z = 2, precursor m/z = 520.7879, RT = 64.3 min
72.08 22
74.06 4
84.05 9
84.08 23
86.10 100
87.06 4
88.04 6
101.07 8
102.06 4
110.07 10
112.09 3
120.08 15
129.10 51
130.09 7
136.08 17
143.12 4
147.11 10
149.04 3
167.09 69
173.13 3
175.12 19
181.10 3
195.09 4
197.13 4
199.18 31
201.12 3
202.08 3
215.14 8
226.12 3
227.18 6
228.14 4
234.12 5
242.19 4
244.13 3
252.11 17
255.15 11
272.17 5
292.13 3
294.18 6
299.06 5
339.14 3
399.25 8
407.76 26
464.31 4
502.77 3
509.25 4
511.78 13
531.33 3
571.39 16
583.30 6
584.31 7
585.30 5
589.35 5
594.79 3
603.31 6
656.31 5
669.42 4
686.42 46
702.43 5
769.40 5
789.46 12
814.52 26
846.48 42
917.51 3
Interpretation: H[Carbamidomethyl]GSLGFLPR - 80%; else [Carbamidomethyl]-HGSLGFLPR - 10%
Positional isomers that this scan does not fully resolve.
From protein: Large ribosomal subunit protein uL3 (RPL3, P39023)
Location: 11-19
Species: Homo sapiens
Peak assignments (top candidate):
175.12 → y1 +R
272.17 → y2 +P
589.35 → y5 +GFL
702.43 → y6 +L
789.46 → y7 +S
846.48 → y8 +G
252.11 → b2 +H[Carbamidomethyl]G
339.14 → b3 +S
509.25 → b5 +LG
656.31 → b6 +F
769.40 → b7 +L
255.15 → y2-NH3
167.09 → a1
511.78 → prec-H2O^2+
173.13 → internal SL-CO
201.12 → internal SL
86.10 → L/I immonium
110.07 → H immonium
112.09 → R-NH3 immonium
120.08 → F immonium

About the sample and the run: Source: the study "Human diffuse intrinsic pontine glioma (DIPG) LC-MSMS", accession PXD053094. The sample was taken from Homo sapiens. Sample conditions: material: anti-Flag immunoprecipitate from whole-cell lysate; extract: Flag affinity pull-down, SDS-PAGE gel bands. The digesting enzyme was trypsin. The instrument in this experiment was Q Exactive HF; ions were fragmented by HCD.